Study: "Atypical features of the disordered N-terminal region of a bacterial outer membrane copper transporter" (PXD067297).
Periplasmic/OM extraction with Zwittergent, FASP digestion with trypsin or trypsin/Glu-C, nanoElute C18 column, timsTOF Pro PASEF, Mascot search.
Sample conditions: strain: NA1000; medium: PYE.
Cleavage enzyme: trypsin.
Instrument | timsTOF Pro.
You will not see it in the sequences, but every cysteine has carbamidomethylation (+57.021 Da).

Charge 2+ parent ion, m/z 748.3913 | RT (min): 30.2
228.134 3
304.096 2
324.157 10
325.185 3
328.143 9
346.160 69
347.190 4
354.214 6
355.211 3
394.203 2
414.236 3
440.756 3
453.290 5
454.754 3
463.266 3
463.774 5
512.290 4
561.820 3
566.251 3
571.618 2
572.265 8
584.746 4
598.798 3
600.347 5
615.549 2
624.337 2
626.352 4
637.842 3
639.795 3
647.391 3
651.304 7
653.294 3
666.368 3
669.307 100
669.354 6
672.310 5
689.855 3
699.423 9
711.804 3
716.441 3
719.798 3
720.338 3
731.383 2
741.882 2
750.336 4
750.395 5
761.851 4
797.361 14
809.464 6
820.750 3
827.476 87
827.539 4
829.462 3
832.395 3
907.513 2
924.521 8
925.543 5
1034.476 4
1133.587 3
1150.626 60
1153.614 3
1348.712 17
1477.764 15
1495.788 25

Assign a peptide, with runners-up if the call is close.
KPGAVFVQPPEPTE
Reliability: 99%

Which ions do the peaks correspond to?
346.16,y3
572.27,y5
669.31,y6
797.36,y7
354.21,b4
453.29,b5
600.35,b6
699.42,b7
827.48,b8
414.24,b8++
924.52,b9
1150.63,b11
624.34,b12++
1348.71,b13
651.30,y6-H2O
809.46,b8-H2O
907.51,b9-NH3
1133.59,b11-NH3
228.13,internal VQ
324.16,internal PPE
325.19,internal VQP

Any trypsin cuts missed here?
Missed cleavages: none.

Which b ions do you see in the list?
b4, b5, b6, b7, b8, b9, b11, b12 and b13.